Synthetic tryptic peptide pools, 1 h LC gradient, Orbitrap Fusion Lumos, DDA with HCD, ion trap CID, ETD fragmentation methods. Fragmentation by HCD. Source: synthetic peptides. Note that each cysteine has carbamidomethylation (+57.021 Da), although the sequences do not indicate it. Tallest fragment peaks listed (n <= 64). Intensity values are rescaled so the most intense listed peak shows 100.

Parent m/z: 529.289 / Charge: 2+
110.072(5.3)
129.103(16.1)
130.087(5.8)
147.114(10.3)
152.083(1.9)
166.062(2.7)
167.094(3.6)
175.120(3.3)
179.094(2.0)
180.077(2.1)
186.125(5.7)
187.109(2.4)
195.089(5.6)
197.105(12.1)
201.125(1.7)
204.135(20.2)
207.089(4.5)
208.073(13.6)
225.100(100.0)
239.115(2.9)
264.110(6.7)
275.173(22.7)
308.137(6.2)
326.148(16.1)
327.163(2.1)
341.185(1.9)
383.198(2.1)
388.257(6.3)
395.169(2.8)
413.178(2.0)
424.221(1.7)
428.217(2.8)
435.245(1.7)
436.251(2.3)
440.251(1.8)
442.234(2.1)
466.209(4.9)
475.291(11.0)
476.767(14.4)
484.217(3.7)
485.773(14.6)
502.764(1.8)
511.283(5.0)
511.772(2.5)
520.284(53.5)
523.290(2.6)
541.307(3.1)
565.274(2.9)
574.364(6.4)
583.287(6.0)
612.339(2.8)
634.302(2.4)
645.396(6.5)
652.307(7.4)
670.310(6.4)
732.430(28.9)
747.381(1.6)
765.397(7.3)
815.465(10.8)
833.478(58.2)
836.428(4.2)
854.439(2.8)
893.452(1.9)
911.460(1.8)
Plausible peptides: {"SHTSAVSIAGK": "99%"}
Modifications: none | Theoretical neutral mass: 1056.5564 Da | Intensity explained: 85% | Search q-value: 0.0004 | Measured neutral mass: 1056.563 Da | Termini: one end was not made by the enzyme
Fragment assignments:
110.072 → imm. H
129.103 → y1-18
130.087 → y1-17
147.114 → y1
186.125 → y2-18
187.109 → y2-17
197.105 → a2
201.125 → SI internal
204.135 → y2
207.089 → b2-18
225.100 → b2
239.115 → HT internal
275.173 → y3
308.137 → b3-18
326.148 → b3
383.198 → b8-18^2
388.257 → y4
395.169 → b4-18
413.178 → b4
466.209 → b5-18
475.291 → y5
476.767 → y10-18^2
484.217 → b5
485.773 → y10^2
520.284 → prec-18^2
565.274 → b6-18
574.364 → y6
583.287 → b6
645.396 → y7
652.307 → b7-18
732.430 → y8
765.397 → b8-18
815.465 → y9-18
833.478 → y9
836.428 → b9-18
854.439 → b9
893.452 → b10-18
911.460 → b10